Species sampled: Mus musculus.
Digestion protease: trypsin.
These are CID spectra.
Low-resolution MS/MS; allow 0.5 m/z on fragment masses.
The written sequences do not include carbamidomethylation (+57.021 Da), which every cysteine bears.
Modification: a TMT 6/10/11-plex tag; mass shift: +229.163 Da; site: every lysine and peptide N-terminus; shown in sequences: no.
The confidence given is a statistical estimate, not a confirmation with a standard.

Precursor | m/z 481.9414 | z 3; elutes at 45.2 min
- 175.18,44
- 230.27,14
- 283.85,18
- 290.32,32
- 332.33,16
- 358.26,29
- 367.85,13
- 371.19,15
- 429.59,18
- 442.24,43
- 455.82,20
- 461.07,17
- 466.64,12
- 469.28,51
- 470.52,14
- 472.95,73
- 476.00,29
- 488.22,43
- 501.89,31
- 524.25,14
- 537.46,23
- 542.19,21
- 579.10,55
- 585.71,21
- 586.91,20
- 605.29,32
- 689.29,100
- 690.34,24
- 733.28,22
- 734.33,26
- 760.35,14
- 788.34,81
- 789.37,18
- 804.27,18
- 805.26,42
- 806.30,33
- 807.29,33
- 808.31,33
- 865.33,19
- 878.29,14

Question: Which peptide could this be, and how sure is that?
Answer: APAPPAMHAVPR
Posterior probability: 0.99
Also possible: none

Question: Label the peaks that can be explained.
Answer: y5 = 579.10; b3 = 469.28; y1 = 175.18; y9 2+ = 488.22; y4 = 442.24; y5 2+ = 290.32; b8 2+ = 501.89; prec-H2O 3+ = 476.00; b6 = 734.33; b9 2+ = 537.46; b7 = 865.33; b5 2+ = 332.33; y3 = 371.19; y8 = 878.29; y10 2+ = 524.25; b6 2+ = 367.85